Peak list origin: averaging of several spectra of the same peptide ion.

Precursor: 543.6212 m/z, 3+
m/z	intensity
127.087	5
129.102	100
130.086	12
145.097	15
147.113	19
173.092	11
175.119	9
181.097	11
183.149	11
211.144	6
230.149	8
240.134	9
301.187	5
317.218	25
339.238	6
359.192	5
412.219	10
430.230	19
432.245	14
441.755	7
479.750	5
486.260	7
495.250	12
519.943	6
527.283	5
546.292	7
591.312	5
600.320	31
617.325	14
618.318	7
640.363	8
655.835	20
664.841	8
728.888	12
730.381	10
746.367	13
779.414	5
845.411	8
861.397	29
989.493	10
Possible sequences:
- ATKEPIKN[Deamidated]EANN[Deamidated]GLK (0.95)
Chemical formula: C69H117N19O26; Calculated mass: 1627.8417 Da; Intensity explained: 88%; Bond coverage: 13 of 14; From protein: Peptidyl-prolyl cis-trans isomerase B (ppiB, P23869); Protein's organism: Escherichia coli; Residues whose order the peaks leave open: G13-L14
Annotation: [(147.113, "y1+"), (317.218, "y3+"), (432.245, "y4+"), (546.292, "y5+"), (617.325, "y6+"), (746.367, "y7+"), (861.397, "y8+"), (989.493, "y9+"), (495.250, "y9++"), (600.320, "y11++"), (664.841, "y12++"), (728.888, "y13++"), (486.260, "y13+++"), (779.414, "y14++"), (519.943, "y14+++"), (173.092, "b2+"), (301.187, "b3+"), (430.230, "b4+"), (527.283, "b5+"), (640.363, "b6+"), (129.102, "y1-H2O+"), (130.086, "y1-NH3+"), (591.312, "y11-H2O++"), (655.835, "y12-H2O++"), (412.219, "b4-H2O+"), (145.097, "a2+"), (183.149, "internal-PI-CO"), (211.144, "internal-PI"), (230.149, "internal-TK"), (339.238, "internal-PIK"), (359.192, "internal-TKE"), (618.318, "y6+ isotope")]

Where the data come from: Sample source (organism): Escherichia coli. Fragmentation: HCD.